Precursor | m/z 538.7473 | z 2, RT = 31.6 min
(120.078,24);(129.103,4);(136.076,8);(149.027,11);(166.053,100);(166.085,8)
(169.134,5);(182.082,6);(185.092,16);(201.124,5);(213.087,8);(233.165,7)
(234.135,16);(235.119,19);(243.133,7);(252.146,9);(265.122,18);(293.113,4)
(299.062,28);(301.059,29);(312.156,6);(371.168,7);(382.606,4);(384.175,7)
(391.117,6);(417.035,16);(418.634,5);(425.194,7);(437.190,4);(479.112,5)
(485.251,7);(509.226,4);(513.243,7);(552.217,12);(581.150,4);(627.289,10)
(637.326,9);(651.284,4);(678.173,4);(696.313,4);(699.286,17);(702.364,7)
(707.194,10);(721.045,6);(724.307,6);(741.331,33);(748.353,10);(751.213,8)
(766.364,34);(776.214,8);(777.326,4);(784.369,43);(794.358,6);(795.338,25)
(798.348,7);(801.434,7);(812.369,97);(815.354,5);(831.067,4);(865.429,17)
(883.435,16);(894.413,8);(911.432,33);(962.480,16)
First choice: LFDHNNAVM(ox) (confidence 99%)
Modified residues: oxidation on M9
Chemical formula: C46H69N13O15S
Calculated monoisotopic mass: 1075.4757 Da
Matched intensity: 49%
Backbone bonds with an ion: 5 of 8
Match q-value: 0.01
Protein match: Ribosomal protein S6 kinase alpha-4 (RPS6KA4, O75676)
Measured neutral mass: 1075.480 Da
Order not shown by the fragments: L1-H4
Interpreted peaks:
(120.078,24) imm F;(129.103,4) unknown;(136.076,8) unknown;(149.027,11) unknown;(166.053,100) y1+;(166.085,8) unknown
(169.134,5) unknown;(182.082,6) unknown;(185.092,16) unknown;(201.124,5) y2-CH4SO+;(213.087,8) unknown;(233.165,7) a2+
(234.135,16) unknown;(235.119,19) unknown;(243.133,7) unknown;(252.146,9) unknown;(265.122,18) y2+;(293.113,4) unknown
(299.062,28) unknown;(301.059,29) unknown;(312.156,6) unknown;(371.168,7) b6++;(382.606,4) unknown;(384.175,7) unknown
(391.117,6) unknown;(417.035,16) unknown;(418.634,5) unknown;(425.194,7) unknown;(437.190,4) int. HNNA;(479.112,5) unknown
(485.251,7) a4+;(509.226,4) unknown;(513.243,7) b4+;(552.217,12) unknown;(581.150,4) unknown;(627.289,10) b5+
(637.326,9) unknown;(651.284,4) unknown;(678.173,4) unknown;(696.313,4) unknown;(699.286,17) unknown;(702.364,7) unknown
(707.194,10) unknown;(721.045,6) unknown;(724.307,6) b6-NH3+;(741.331,33) b6+;(748.353,10) unknown;(751.213,8) unknown
(766.364,34) unknown;(776.214,8) unknown;(777.326,4) unknown;(784.369,43) a7+;(794.358,6) b7-H2O+;(795.338,25) b7-NH3+
(798.348,7) unknown;(801.434,7) unknown;(812.369,97) b7+;(815.354,5) unknown;(831.067,4) unknown;(865.429,17) unknown
(883.435,16) unknown;(894.413,8) b8-NH3+;(911.432,33) b8+;(962.480,16) unknown
Likely co-fragmented peptide: DPVEKTM(ox)EL/2 at m/z 539.26, with b2+ 213.087, b3+ 312.156, y4+ 509.226, y5+ 637.326, y6+ 766.364, y7+ 865.429, y8+ 962.480

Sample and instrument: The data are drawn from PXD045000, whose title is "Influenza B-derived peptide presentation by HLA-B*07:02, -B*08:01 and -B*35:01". The sample was prepared from Homo sapiens. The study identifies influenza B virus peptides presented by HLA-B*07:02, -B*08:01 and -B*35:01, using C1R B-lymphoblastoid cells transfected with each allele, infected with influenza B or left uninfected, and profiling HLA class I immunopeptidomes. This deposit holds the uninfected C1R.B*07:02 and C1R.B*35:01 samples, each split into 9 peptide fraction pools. The sample: strain: C1R.B*35:01; material: B-lymphoblastoid cells; genotype: transfected with HLA-B*35:01; treatment: uninfected; extract: HLA class I peptides immunopurified with W6/32 antibody; fraction: pool 6. Protease digestion: not performed. Which instrument? Q Exactive.